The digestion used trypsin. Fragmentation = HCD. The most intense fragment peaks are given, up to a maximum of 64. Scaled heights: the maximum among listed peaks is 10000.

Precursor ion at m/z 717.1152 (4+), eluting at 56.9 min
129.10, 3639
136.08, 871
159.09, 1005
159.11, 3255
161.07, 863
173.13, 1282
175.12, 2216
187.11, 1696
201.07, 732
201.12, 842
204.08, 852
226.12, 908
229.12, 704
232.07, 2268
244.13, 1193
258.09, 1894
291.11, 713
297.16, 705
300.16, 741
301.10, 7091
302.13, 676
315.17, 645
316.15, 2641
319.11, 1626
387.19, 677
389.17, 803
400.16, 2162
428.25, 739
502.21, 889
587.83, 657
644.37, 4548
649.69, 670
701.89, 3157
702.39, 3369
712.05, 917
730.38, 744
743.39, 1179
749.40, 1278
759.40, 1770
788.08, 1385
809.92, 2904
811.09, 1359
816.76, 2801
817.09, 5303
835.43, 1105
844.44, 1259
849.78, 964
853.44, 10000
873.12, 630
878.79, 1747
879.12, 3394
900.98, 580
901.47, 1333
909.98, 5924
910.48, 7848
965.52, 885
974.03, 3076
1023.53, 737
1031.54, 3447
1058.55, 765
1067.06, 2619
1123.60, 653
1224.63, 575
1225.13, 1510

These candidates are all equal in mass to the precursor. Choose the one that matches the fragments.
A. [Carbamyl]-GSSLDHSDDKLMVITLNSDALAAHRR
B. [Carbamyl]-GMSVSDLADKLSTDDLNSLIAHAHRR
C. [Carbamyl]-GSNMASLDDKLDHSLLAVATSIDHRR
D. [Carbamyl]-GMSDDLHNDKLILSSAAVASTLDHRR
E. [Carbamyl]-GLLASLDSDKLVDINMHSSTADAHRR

Candidate B. Matched b and y ions per candidate: 1 for A, 20 for B, 2 for C, 5 for D and 1 for E.

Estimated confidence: confident, 99%
Peak identities: internal SV-CO at 159.11 | internal LS-CO at 173.13 | y(1) at 175.12 | internal SV at 187.11 | internal LS at 201.12 | a(2) at 204.08 | internal DL at 229.12 | b(2) at 232.07 | internal DK at 244.13 | a(3) at 291.11 | internal DLA at 300.16 | b(3)-H2O at 301.10 | internal VSD at 302.13 | internal ADK at 315.17 | internal SDL at 316.15 | b(3) at 319.11 | internal SDLA at 387.19 | internal SVSD at 389.17 | b(4)-H2O at 400.16 | internal LADK at 428.25 | y(10)++ at 587.83 | y(11)++ at 644.37 | y(17)+++ at 649.69 | y(12)++ at 701.89 | y(12)++ isotope at 702.39 | y(6)-NH3 at 730.38 | y(20)+++ at 749.40 | y(13)++ at 759.40 | y(14)++ at 809.92 | y(22)+++ at 816.76 | y(22)+++ isotope at 817.09 | y(15)-H2O++ at 844.44 | y(23)+++ at 849.78 | y(15)++ at 853.44 | y(24)+++ at 878.79 | y(24)+++ isotope at 879.12 | y(16)-H2O++ at 900.98 | y(16)-NH3++ at 901.47 | y(16)++ at 909.98 | y(16)++ isotope at 910.48 | y(17)-NH3++ at 965.52 | y(17)++ at 974.03 | y(18)++ at 1031.54 | y(19)-NH3++ at 1058.55 | y(19)++ at 1067.06 | y(20)++ at 1123.60 | y(22)++ at 1224.63 | y(22)++ isotope at 1225.13